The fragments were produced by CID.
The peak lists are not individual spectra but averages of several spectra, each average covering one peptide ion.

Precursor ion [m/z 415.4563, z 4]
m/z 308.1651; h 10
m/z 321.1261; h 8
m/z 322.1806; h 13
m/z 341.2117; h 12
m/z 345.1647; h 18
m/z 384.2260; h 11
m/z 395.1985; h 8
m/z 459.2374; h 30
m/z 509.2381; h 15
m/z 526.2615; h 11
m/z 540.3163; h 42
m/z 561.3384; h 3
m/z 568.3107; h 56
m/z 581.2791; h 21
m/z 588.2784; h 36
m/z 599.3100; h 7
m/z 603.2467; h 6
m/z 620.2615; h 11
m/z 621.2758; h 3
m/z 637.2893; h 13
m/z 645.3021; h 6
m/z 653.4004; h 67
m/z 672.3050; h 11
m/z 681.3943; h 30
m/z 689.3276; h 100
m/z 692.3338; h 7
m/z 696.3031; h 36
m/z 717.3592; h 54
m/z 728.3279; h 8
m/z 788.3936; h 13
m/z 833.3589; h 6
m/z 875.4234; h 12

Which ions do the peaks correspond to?
y2 (322.1806), y3 (459.2374), y4 (588.2784), y5 (689.3276), y5 2+ (345.1647), y6 (788.3936), y7 (875.4234), b3 (308.1651), b4 (395.1985), b5 (509.2381), b6 (637.2893), y5-NH3 (672.3050), b6-NH3 (620.2615)

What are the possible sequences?
GIHSNQFSVTEHFR (high, 99%)

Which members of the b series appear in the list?
b3, b4, b5 and b6.